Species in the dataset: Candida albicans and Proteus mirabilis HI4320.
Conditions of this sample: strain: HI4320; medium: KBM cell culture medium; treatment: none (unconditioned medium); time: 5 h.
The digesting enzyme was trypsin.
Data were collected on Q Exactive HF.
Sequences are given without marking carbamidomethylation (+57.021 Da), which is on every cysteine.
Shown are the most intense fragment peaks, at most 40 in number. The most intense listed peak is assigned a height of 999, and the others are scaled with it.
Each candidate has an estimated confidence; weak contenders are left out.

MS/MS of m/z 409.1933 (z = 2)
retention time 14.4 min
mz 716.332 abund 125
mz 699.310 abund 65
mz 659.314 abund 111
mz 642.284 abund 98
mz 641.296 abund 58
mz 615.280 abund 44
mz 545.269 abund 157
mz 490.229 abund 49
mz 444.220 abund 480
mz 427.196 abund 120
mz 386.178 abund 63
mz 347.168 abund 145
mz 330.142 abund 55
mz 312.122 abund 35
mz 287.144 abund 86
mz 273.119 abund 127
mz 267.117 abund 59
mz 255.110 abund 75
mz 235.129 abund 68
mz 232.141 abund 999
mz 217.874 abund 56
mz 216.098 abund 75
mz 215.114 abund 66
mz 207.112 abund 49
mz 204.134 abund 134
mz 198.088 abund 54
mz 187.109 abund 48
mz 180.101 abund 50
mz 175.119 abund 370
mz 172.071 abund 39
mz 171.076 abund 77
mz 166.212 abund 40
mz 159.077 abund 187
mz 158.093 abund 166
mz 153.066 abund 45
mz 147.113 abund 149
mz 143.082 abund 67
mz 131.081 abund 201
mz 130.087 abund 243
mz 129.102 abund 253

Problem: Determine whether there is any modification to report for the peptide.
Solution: Modifications to report: none.

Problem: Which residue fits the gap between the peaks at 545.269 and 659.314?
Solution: The peaks are 114.045 apart, matching asparagine (N) with residue mass 114.043.

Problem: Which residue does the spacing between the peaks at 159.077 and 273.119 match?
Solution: It works out to 114.042, which fits asparagine (N) (residue mass 114.043).

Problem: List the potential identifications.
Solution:
* TGNTPDGR (secure)

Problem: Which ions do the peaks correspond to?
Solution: y2 (232.141), y4 (444.220), y1 (175.119), a2 (131.081), b2 (159.077), y1-17 (158.093), y5 (545.269), y3 (347.168), b3 (273.119), y7 (716.332), y4-17 (427.196), y6 (659.314), y6-17 (642.284), int NT (216.098), b3-18 (255.110), y2-17 (215.114), y7-17 (699.310), y6-18 (641.296), y3-17 (330.142), int NT-18 (198.088), int GN (172.071)

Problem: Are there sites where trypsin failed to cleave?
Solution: None.